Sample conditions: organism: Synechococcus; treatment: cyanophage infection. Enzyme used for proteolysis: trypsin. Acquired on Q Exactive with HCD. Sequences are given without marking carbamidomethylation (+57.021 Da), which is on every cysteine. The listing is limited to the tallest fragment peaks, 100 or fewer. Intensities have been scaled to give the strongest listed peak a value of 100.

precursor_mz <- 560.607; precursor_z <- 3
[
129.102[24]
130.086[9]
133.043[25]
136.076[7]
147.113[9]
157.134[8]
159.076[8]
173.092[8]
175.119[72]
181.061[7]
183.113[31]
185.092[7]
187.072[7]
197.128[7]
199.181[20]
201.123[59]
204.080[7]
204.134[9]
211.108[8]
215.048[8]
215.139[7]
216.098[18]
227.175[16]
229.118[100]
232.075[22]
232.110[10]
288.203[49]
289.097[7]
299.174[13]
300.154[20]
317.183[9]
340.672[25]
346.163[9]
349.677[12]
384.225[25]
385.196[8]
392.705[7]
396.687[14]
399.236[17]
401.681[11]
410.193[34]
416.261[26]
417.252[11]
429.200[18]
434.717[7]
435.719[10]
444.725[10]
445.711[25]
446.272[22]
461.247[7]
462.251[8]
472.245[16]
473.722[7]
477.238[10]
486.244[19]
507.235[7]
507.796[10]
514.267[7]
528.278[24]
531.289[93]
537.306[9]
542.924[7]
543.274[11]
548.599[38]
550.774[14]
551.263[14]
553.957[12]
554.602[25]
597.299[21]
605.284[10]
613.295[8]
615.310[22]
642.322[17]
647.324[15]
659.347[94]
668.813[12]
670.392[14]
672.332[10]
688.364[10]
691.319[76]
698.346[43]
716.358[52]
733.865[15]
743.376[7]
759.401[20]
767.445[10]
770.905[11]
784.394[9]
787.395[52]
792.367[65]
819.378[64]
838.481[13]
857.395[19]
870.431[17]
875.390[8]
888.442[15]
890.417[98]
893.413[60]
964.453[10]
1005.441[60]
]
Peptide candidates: {"RLEESTATTCNEIR": 0.99}
Mods: only the fixed ones | Elemental formula: C66H114N22O27S | Theoretical neutral mass: 1678.7944 Da | Explained intensity: 39% | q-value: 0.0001 | Observed mass: 1678.799 Da
Peak annotations: y_1 (175.12), y_2 (288.20), y_4 (531.29), y_5 (691.32), y_5^2+ (346.16), y_6 (792.37), y_6^2+ (396.69), y_7 (893.41), y_8 (964.45), b_3 (399.24), b_4 (528.28), b_5 (615.31), b_6 (716.36), b_7 (787.40), b_8 (888.44), b_8^2+ (444.73), y_4-NH3 (514.27), y_8-H2O^2+ (473.72), b_5-H2O (597.30), b_6-H2O (698.35), b_6-H2O^2+ (349.68), b_7-H2O^2+ (385.20), b_8-H2O (870.43), b_8-H2O^2+ (435.72), b_9-H2O^2+ (486.24), a_6 (688.36), a_7 (759.40), p-H2O^3+ (554.60), immonium C(cam) (133.04)
Probably co-isolated: LDACQDQIR, charge 2, m/z 559.77; its peaks: b_2 (229.12), b_3 (300.15), y_3 (416.26), y_5 (659.35), y_6 (819.38), y_7 (890.42), y_8 (1005.44)